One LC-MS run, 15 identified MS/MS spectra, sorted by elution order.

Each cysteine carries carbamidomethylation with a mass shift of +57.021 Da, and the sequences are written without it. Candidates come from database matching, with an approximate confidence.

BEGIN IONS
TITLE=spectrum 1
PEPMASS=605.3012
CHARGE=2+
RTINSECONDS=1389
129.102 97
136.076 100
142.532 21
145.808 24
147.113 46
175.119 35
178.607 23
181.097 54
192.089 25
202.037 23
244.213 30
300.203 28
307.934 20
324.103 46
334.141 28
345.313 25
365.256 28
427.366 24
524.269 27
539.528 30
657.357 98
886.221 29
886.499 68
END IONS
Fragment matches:
y1+: 147.113
y6+: 657.357
y8+: 886.499
b2+: 324.103
y1-H2O+: 129.102
Y immonium: 136.076
Plausible peptides:
* YCTKPENVAK - 90%
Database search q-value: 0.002; Observed mass: 1208.588 Da; Residues whose order the peaks leave open: Y1-C2, T3-K4, P5-A9

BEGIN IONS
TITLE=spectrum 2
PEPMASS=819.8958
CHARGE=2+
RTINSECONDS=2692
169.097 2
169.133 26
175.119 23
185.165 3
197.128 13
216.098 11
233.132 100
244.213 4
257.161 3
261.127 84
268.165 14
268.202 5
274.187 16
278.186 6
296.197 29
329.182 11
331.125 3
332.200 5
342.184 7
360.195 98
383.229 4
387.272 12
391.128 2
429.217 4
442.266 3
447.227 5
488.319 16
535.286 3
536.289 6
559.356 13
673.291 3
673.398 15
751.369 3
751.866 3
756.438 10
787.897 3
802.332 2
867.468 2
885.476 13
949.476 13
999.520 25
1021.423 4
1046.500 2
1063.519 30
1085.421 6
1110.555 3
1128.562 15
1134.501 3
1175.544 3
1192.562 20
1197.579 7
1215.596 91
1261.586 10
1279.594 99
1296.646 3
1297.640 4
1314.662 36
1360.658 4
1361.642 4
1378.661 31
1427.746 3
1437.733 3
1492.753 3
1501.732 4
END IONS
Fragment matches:
y1+: 175.119
y2+: 274.187
y3+: 387.272
y4+: 488.319
y5+: 559.356
y6+: 673.398
y8+: 949.476
y9+: 1063.519
y10+: 1192.562
y11+: 1279.594
y12+: 1378.661
b2+: 261.127
b3+: 360.195
b4+: 447.227
y2-NH3+: 257.161
y7-CH4SO+: 756.438
y8-CH4SO+: 885.476
y9-CH4SO+: 999.520
y9-NH3+: 1046.500
y10-CH4SO+: 1128.562
y10-NH3+: 1175.544
y11-CH4SO+: 1215.596
y11-H2O+: 1261.586
y12-CH4SO+: 1314.662
y12-H2O+: 1360.658
y12-NH3+: 1361.642
y13-CH4SO+: 1427.746
b2-CH4SO+: 197.128
b3-CH4SO+: 296.197
b3-H2O+: 342.184
b4-CH4SO+: 383.229
b4-H2O+: 429.217
b6-NH3+: 673.291
b7-NH3+: 802.332
a2+: 233.132
a3+: 332.200
precursor-CH4SO++: 787.897
int. SEN: 331.125
int. NEM[+15.9949]: 391.128
Plausible peptides:
* M[+15.9949]LVSENEM[+15.9949]NATIVR - 99%
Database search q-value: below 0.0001; Observed mass: 1637.777 Da; Residues whose order the peaks leave open: M1-L2, E7-M8

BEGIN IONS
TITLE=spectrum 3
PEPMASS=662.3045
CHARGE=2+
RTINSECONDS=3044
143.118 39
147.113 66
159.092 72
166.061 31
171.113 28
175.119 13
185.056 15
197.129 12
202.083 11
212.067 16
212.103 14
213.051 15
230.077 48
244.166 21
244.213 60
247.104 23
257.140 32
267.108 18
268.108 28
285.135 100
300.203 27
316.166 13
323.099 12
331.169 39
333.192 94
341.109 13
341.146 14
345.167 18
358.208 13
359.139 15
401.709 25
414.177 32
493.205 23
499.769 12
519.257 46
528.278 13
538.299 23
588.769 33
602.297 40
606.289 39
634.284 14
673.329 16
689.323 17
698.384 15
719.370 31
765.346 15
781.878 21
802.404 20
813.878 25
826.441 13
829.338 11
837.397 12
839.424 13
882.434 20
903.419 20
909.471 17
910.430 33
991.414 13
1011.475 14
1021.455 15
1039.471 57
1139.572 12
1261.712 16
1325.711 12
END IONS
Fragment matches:
y1+: 147.113
y2+: 333.192
y4+: 519.257
y5+: 634.284
y7+: 910.430
y8+: 1039.471
y9++: 588.769
b2+: 285.135
b3+: 414.177
b8+: 991.414
y2-NH3+: 316.166
y8-H2O+: 1021.455
a2+: 257.140
W immonium: 159.092
Plausible peptides:
* FHEYIDGEWK - 99%
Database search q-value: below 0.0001; Observed mass: 1322.594 Da; Residues whose order the peaks leave open: Y4-I5, G7-E8

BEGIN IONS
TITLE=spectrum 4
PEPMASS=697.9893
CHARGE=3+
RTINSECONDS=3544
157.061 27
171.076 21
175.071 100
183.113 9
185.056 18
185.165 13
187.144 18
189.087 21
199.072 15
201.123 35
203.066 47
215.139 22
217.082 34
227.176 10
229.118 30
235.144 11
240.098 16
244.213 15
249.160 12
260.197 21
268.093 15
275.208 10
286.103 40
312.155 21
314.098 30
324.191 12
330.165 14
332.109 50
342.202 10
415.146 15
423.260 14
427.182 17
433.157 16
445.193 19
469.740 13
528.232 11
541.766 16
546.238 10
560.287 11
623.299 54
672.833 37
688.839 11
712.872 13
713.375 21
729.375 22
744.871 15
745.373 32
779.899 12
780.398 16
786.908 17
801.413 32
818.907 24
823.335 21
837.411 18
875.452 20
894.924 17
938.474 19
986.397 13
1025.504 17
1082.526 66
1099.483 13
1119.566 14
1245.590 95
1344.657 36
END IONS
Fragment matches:
y2+: 260.197
y3+: 423.260
y6+: 801.413
y7+: 938.474
y7++: 469.740
y8+: 1025.504
y9+: 1082.526
y9++: 541.766
y10+: 1245.590
y10++: 623.299
y11+: 1344.657
y11++: 672.833
y12++: 729.375
y13++: 779.899
y14++: 837.411
y15++: 894.924
b2+: 203.066
b2-H2O+: 185.056
b3-H2O+: 286.103
a2+: 175.071
int. ST-H2O: 171.076
int. TL-CO: 187.144
int. ST: 189.087
int. TD-H2O: 199.072
int. TL: 215.139
int. TD: 217.082
int. DTL-H2O: 312.155
int. TDD-H2O: 314.098
int. DTL: 330.165
int. TDD: 332.109
int. TDDT: 433.157
int. DDTL: 445.193
y13++ isotope: 780.398
Plausible peptides:
* DSTDDTLVYGSHSYQYLK - 99%
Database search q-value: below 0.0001; Observed mass: 2090.946 Da; Residues whose order the peaks leave open: D1-S2, S13-Q15, L17-K18

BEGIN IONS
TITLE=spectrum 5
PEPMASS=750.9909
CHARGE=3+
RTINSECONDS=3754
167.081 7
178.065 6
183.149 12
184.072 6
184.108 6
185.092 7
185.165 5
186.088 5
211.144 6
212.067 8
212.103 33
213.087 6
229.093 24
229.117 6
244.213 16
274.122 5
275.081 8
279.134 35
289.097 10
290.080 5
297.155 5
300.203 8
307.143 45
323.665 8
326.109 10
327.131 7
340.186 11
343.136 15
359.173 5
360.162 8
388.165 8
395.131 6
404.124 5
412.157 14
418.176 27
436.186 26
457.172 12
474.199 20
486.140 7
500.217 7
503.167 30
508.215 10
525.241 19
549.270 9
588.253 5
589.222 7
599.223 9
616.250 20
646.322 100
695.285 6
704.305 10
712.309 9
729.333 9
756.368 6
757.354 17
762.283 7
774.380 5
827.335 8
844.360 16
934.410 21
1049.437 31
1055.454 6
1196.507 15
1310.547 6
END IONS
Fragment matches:
y2+: 307.143
y3+: 436.186
y4+: 549.270
y5+: 646.322
y5++: 323.665
y6+: 774.380
y7+: 934.410
y8+: 1049.437
y9+: 1196.507
y10+: 1310.547
y11++: 704.305
b2+: 229.093
b3+: 343.136
b4+: 503.167
b5+: 616.250
b6+: 729.333
b7+: 844.360
b9+: 1055.454
y3-H2O+: 418.176
y6-H2O+: 756.368
y6-NH3+: 757.354
b2-NH3+: 212.067
b3-NH3+: 326.109
b4-NH3+: 486.140
b5-NH3+: 599.223
b6-NH3+: 712.309
b7-NH3+: 827.335
a5+: 588.253
int. PI-CO: 183.149
int. PN-CO: 184.108
int. DP-CO: 185.092
int. PI: 211.144
int. PN: 212.103
int. DP: 213.087
int. ID: 229.117
int. CI: 274.122
int. NC: 275.081
int. CQ: 289.097
int. EC: 290.080
int. DPN: 327.131
int. PIE: 340.186
int. PNF: 359.173
int. NCI: 388.165
int. DCQ: 404.124
int. DPNF: 474.199
int. PIEC: 500.217
int. PNFDCQ: 762.283
Plausible peptides:
* NNNCIIDPNFDCQPIECK - 99%
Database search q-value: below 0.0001; Observed mass: 2249.951 Da; Residues whose order the peaks leave open: C17-K18

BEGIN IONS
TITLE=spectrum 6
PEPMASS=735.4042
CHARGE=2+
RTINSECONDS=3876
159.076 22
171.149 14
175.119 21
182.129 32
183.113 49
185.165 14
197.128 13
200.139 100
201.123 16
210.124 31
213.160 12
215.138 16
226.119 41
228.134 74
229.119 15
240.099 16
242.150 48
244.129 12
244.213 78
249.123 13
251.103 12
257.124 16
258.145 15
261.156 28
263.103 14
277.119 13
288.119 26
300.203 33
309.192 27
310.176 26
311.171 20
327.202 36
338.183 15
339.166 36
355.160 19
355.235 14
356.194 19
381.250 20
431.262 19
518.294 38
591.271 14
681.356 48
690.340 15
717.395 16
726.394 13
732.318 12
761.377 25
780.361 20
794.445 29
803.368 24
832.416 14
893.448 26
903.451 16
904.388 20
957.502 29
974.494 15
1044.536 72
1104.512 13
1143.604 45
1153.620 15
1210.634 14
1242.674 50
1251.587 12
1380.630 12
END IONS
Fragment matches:
y2+: 261.156
y4+: 431.262
y5+: 518.294
y6+: 681.356
y7+: 794.445
y8+: 957.502
y9+: 1044.536
y10+: 1143.604
y11+: 1242.674
b2+: 228.134
b3+: 327.202
y2-NH3+: 244.129
b2-H2O+: 210.124
b3-H2O+: 309.192
b3-NH3+: 310.176
a2+: 200.139
precursor-H2O++: 726.394
int. SY: 251.103
int. SGI: 258.145
Plausible peptides:
* QVVVSYIYSGINK - 99%
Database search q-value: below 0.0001; Observed mass: 1468.794 Da; Residues whose order the peaks leave open: Q1-V2, G10-I11, N12-K13

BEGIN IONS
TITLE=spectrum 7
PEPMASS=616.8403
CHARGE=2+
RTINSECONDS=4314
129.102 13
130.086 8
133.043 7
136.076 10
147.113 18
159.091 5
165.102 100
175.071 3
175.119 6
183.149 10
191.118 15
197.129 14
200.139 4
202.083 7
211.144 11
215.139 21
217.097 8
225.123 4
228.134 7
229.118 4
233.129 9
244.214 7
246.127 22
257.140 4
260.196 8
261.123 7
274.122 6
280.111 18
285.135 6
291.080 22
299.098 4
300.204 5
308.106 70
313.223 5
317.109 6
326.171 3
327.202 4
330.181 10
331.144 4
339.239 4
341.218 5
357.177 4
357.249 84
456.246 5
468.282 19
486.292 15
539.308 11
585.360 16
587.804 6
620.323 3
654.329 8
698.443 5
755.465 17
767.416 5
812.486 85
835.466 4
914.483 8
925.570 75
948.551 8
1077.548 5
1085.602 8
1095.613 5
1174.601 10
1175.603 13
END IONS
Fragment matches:
y1+: 147.113
y2+: 260.196
y3+: 357.249
y4+: 486.292
y5+: 585.360
y6+: 698.443
y7+: 755.465
y8+: 812.486
y9+: 925.570
y10+: 1085.602
b2+: 308.106
y1-H2O+: 129.102
y1-NH3+: 130.086
y3-H2O+: 339.239
y4-H2O+: 468.282
a2+: 280.111
int. PL-CO: 183.149
int. PL: 211.144
int. LGG: 228.134
int. VE: 229.118
int. CL-CO: 246.127
int. CL: 274.122
int. VEP: 326.171
int. GGIV: 327.202
int. CLG: 331.144
int. LGGI: 341.218
C(cam) immonium: 133.043
Plausible peptides:
* FCLGGIVEPLK - 99%
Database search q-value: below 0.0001; Observed mass: 1231.666 Da; Residues whose order the peaks leave open: none
Probable second peptide in the scan: EIDSNIPYFIDHINR [z=3] - y1+ 175.119, y4+ 539.308, y5+ 654.329, y6+ 767.416, y7+ 914.483, y8+ 1077.548, y9+ 1174.601

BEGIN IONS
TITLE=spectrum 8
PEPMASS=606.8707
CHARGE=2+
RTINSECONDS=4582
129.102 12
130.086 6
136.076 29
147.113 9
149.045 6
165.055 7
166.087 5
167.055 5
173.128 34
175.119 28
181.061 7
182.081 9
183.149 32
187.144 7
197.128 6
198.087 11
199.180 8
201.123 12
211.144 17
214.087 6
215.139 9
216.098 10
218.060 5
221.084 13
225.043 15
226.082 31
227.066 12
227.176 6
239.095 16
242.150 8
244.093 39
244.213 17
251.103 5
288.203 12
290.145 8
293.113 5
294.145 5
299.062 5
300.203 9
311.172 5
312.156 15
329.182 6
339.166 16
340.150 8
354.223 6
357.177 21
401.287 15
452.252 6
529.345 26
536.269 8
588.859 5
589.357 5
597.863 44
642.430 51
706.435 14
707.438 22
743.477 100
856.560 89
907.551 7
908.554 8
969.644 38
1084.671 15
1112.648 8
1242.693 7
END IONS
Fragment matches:
y1+: 175.119
y2+: 288.203
y3+: 401.287
y4+: 529.345
y5+: 642.430
y6+: 743.477
y7+: 856.560
y8+: 969.644
y9+: 1084.671
b2+: 244.093
b3+: 357.177
b2-H2O+: 226.082
b2-NH3+: 227.066
b3-H2O+: 339.166
b3-NH3+: 340.150
b4-H2O+: 452.252
a2+: 216.098
a3+: 329.182
precursor-H2O++: 597.863
int. LT-CO: 187.144
int. LT-H2O: 197.128
int. IL-CO: 199.180
int. LT: 215.139
int. IL: 227.176
int. LQ: 242.150
Plausible peptides:
* QDILTLQILR - 99%
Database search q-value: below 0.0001; Observed mass: 1211.727 Da; Residues whose order the peaks leave open: none

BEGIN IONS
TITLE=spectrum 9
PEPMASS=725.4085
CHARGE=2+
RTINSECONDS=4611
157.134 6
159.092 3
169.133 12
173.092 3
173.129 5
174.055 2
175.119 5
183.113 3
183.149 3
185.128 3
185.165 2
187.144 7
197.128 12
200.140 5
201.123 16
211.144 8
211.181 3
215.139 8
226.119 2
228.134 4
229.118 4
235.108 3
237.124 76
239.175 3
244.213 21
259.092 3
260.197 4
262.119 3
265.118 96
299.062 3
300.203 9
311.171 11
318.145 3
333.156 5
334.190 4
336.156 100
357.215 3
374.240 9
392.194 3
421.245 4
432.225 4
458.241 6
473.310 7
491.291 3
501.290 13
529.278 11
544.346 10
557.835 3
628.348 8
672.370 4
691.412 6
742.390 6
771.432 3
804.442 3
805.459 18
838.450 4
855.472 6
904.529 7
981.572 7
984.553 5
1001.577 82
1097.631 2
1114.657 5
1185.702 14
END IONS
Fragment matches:
y2+: 260.197
y3+: 374.240
y4+: 473.310
y5+: 544.346
y6+: 691.412
y7+: 805.459
y8+: 904.529
y9+: 1001.577
y9++: 501.290
y10+: 1114.657
y10++: 557.835
y11+: 1185.702
b2+: 265.118
b3+: 336.156
y3-NH3+: 357.215
y9-NH3+: 984.553
y10-NH3+: 1097.631
b3-H2O+: 318.145
a2+: 237.124
int. AL-CO: 157.134
int. PV-CO: 169.133
int. LP-CO: 183.149
int. AL: 185.128
int. PV: 197.128
int. NL-CO: 200.140
int. LP: 211.144
int. NL: 228.134
int. YA: 235.108
int. NF: 262.119
int. PVN: 311.171
int. NFA: 333.156
int. VNFA: 432.225
int. PVNF: 458.241
int. PVNFA: 529.278
int. PVNFAV: 628.348
Plausible peptides:
* TYALPVNFAVNLK - 99%
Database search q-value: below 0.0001; Observed mass: 1448.802 Da; Residues whose order the peaks leave open: T1-Y2, L12-K13

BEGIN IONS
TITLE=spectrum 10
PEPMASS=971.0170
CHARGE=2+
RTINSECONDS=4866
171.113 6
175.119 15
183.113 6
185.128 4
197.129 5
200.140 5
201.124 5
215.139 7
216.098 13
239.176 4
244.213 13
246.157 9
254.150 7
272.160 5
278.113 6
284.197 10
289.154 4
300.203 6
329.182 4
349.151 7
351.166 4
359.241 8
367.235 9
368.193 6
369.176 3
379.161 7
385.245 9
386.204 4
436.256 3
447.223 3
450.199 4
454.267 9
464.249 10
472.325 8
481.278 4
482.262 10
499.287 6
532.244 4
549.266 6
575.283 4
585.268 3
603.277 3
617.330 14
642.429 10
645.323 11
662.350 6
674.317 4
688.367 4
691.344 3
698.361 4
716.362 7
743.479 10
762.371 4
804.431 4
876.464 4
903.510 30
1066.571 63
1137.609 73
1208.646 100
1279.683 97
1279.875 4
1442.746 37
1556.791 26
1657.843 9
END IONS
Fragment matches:
y1+: 175.119
y2+: 246.157
y3+: 359.241
y4+: 472.325
y6+: 642.429
y7+: 743.479
y8+: 903.510
y9+: 1066.571
y10+: 1137.609
y11+: 1208.646
y12+: 1279.683
y13+: 1442.746
y14+: 1556.791
y15+: 1657.843
b2+: 171.113
b3+: 284.197
b4+: 385.245
b5+: 499.287
b6+: 662.350
b8+: 804.431
b4-H2O+: 367.235
b5-H2O+: 481.278
b5-NH3+: 482.262
b6-NH3+: 645.323
b7-NH3+: 716.362
int. LA: 185.128
int. LT-H2O: 197.129
int. LT: 215.139
int. TN: 216.098
int. GLT-H2O: 254.150
int. GLT: 272.160
int. NY: 278.113
int. LTN: 329.182
int. NYA: 349.151
int. TNY: 379.161
int. GLTN: 386.204
int. TNYA: 450.199
Plausible peptides:
* LGLTNYAAAYCTGLLLAR - 99%
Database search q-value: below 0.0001; Observed mass: 1940.019 Da; Residues whose order the peaks leave open: L1-G2, G13-L14

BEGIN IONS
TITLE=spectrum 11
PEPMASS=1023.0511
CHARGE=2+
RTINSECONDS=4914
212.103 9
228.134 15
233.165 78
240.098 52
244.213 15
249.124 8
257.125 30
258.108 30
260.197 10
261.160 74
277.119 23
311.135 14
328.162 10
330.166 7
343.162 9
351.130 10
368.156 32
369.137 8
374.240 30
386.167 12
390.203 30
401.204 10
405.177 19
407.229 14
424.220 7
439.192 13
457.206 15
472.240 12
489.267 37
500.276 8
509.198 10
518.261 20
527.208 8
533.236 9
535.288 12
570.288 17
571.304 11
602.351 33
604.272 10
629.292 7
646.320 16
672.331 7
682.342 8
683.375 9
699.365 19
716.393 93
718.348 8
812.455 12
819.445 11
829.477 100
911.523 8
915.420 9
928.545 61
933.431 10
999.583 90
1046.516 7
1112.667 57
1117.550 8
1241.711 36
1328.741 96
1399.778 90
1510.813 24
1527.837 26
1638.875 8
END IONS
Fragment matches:
y2+: 260.197
y3+: 374.240
y4+: 489.267
y5+: 602.351
y6+: 716.393
y7+: 829.477
y8+: 928.545
y9+: 999.583
y10+: 1112.667
y11+: 1241.711
y12+: 1328.741
y13+: 1399.778
y14+: 1527.837
b2+: 261.160
b3+: 390.203
b4+: 518.261
b5+: 646.320
b8+: 933.431
b9+: 1046.516
b10+: 1117.550
y4-NH3+: 472.240
y6-NH3+: 699.365
y7-NH3+: 812.455
y8-NH3+: 911.523
y14-NH3+: 1510.813
y15-NH3+: 1638.875
y15-H2O++: 819.445
b5-NH3+: 629.292
b8-H2O+: 915.420
a2+: 233.165
int. IN: 228.134
int. EQ-H2O: 240.098
int. FE-CO: 249.124
int. QQ: 257.125
int. EQ: 258.108
int. FE: 277.119
int. QQA: 328.162
int. SEL: 330.166
int. NLD: 343.162
int. EQQ-H2O: 368.156
int. EQQ: 386.167
int. ASEL: 401.204
int. FEQ: 405.177
int. EQQA: 457.206
int. FEQQ: 533.236
Plausible peptides:
* LFEQQASELAVINLDNLK - 99%
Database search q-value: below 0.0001; Observed mass: 2044.088 Da; Residues whose order the peaks leave open: L1-F2, L17-K18

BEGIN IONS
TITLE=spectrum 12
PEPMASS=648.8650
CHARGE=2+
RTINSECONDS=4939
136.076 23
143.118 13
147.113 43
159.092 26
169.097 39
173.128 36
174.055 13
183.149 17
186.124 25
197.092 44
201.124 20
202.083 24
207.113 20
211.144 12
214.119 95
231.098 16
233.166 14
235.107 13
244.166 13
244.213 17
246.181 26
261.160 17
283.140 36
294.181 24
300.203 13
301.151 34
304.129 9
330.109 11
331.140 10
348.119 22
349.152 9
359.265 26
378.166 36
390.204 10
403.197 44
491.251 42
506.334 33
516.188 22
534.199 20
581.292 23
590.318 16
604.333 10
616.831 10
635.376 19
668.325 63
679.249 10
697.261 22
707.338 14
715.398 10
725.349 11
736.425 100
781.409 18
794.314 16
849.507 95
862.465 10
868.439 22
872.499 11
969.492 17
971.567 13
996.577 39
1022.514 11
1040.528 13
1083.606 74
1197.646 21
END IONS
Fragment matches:
y1+: 147.113
y2+: 246.181
y3+: 359.265
y4+: 506.334
y5+: 635.376
y6+: 736.425
y7+: 849.507
y8+: 996.577
y9+: 1083.606
y10+: 1197.646
b2+: 214.119
b3+: 301.151
b2-NH3+: 197.092
b3-H2O+: 283.140
a2+: 186.124
int. NS: 202.083
int. SF-CO: 207.113
int. TE: 231.098
int. FI-CO: 233.166
int. SF: 235.107
int. FI: 261.160
int. NSF-H2O: 331.140
int. NSF: 349.152
int. TEF: 378.166
int. EFL: 390.204
int. FITE: 491.251
Plausible peptides:
* VNSFITEFLVK - 99%
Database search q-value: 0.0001; Observed mass: 1295.715 Da; Residues whose order the peaks leave open: none
Probable second peptide in the scan: NIIHPSPLVIFLEQTPK [z=3] - y2+ 244.166, y6+ 715.398, y7+ 862.465, b8+ 872.499, b9+ 971.567

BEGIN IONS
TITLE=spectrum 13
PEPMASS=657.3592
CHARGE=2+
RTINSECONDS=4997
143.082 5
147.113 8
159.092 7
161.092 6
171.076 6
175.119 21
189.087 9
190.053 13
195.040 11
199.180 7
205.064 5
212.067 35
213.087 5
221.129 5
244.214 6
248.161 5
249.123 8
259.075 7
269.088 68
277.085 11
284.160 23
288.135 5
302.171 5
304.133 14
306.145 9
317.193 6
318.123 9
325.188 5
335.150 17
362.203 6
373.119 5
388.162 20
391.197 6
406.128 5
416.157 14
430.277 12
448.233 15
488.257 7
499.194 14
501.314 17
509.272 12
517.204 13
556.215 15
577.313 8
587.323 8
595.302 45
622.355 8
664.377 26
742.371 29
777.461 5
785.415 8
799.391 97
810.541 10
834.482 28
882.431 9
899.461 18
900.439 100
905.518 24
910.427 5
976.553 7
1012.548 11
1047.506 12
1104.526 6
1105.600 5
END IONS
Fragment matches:
y1+: 147.113
y2+: 248.161
y3+: 362.203
y4+: 509.272
y5+: 622.355
y6+: 785.415
y7+: 899.461
y8+: 1012.548
b2+: 189.087
b3+: 302.171
y7-NH3+: 882.431
b2-H2O+: 171.076
b3-H2O+: 284.160
a2+: 161.092
Plausible peptides:
* STLLNYLFNTK - 90%
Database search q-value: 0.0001; Observed mass: 1312.704 Da; Residues whose order the peaks leave open: S1-T2
Probable second peptide in the scan: M[+15.9949]GVLAVEM[+15.9949]EAAGLYAIAAR [z=3] - y1+ 175.119, b2+ 205.064, b3+ 304.133, y3+ 317.193, y4+ 430.277, b5+ 488.257, y5+ 501.314, b6+ 587.323, y6+ 664.377, y7+ 777.461, y8+ 834.482, y9+ 905.518, y10+ 976.553, y11+ 1105.600

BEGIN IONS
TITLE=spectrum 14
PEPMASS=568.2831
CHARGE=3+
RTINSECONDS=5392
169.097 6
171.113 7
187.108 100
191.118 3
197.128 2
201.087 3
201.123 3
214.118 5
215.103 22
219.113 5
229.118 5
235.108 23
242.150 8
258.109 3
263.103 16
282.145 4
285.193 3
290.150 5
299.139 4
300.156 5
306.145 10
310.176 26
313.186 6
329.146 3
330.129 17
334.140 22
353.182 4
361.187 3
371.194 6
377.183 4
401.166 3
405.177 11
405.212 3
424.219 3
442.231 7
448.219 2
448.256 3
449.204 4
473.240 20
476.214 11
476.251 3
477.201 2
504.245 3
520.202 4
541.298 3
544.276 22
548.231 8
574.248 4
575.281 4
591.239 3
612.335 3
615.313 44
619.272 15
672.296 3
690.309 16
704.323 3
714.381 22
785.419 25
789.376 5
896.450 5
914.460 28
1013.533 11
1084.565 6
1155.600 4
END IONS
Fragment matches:
y2+: 310.176
y3+: 473.240
y4+: 544.276
y5+: 615.313
y6+: 714.381
y7+: 785.419
y8+: 914.460
y9+: 1013.533
y10+: 1084.565
y11+: 1155.600
b2+: 215.103
b3+: 330.129
b4+: 477.201
b5+: 548.231
b6+: 619.272
b7+: 690.309
b8+: 789.376
y8-H2O+: 896.450
b7-H2O+: 672.296
a2+: 187.108
a4+: 449.204
int. AV: 171.113
int. FA-CO: 191.118
int. EA: 201.087
int. VE-CO: 201.123
int. AAA: 214.118
int. FA: 219.113
int. VE: 229.118
int. AY: 235.108
int. AAV: 242.150
int. DF: 263.103
int. AVE-H2O: 282.145
int. FAA: 290.150
int. AVE: 300.156
int. AAY: 306.145
int. AAAV: 313.186
int. DFA: 334.140
int. FAAA: 361.187
int. AAVE: 371.194
int. DFAA: 405.177
int. VAAY: 405.212
Plausible peptides:
* DVDFAAAVEAVAAYYK - 99%
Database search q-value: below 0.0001; Observed mass: 1701.827 Da; Residues whose order the peaks leave open: D1-V2, Y15-K16

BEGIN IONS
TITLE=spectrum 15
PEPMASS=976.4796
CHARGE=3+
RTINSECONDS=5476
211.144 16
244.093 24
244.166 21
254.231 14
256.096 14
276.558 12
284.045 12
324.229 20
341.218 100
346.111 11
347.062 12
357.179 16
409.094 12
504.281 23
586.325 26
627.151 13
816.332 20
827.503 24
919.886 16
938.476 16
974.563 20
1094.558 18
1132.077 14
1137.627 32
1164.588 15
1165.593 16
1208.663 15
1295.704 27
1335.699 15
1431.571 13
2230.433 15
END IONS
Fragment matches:
y2+: 244.166
y3+: 341.218
y4+: 504.281
y7+: 827.503
y8+: 974.563
y9+: 1137.627
y10+: 1208.663
y11+: 1295.704
b2+: 244.093
b3+: 357.179
b8+: 816.332
int. PL: 211.144
int. PLL: 324.229
int. PLLFD: 586.325
Plausible peptides:
* NEIDADSAPLLFDCASAYFPILYPPK - 90%
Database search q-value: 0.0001; Observed mass: 2926.417 Da; Residues whose order the peaks leave open: N1-E2, D4-A8, P9-A15, P20-L22, P25-K26

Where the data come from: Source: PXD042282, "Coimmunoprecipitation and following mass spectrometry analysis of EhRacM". The origin of the sample is Entamoeba histolytica HM-1:IMSS. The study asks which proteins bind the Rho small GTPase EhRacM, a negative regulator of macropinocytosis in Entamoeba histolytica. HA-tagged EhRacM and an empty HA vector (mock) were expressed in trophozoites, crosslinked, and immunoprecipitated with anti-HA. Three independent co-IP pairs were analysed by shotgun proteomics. Sample details: strain: HM-1:IMSS; material: trophozoites; genotype: HA-EhRacM overexpression; treatment: DSP crosslinking; medium: BIS medium; extract: anti-HA co-immunoprecipitation eluate. Protease: trypsin. Spectrometer: Orbitrap Fusion Lumos.